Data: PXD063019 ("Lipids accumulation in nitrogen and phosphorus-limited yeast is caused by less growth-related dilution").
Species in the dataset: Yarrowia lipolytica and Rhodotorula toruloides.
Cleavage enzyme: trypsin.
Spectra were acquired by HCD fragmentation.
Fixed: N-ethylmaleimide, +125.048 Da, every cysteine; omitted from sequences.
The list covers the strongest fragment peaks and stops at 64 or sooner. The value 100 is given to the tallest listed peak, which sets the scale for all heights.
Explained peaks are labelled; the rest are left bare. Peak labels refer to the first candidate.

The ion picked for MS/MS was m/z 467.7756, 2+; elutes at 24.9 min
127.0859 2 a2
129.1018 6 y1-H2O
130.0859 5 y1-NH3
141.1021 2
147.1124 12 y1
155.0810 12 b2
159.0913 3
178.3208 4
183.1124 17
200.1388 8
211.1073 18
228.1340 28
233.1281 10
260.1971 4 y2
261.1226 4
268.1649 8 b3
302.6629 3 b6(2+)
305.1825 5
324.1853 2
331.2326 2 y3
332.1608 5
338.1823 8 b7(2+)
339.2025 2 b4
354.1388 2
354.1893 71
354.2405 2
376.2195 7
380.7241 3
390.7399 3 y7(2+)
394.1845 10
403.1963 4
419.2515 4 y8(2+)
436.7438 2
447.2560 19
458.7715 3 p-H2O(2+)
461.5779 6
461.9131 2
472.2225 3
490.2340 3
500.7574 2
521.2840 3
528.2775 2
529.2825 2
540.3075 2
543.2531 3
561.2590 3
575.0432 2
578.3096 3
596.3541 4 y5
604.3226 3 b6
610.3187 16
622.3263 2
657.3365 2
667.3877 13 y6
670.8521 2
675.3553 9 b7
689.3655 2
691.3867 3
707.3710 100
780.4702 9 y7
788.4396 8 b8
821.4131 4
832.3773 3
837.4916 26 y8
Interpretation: PGLAQHAIK
Confidence in the match: firm, 99%
Modifications: none
Elemental formula: C42H71N13O11
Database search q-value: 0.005
Termini: one end was not made by the enzyme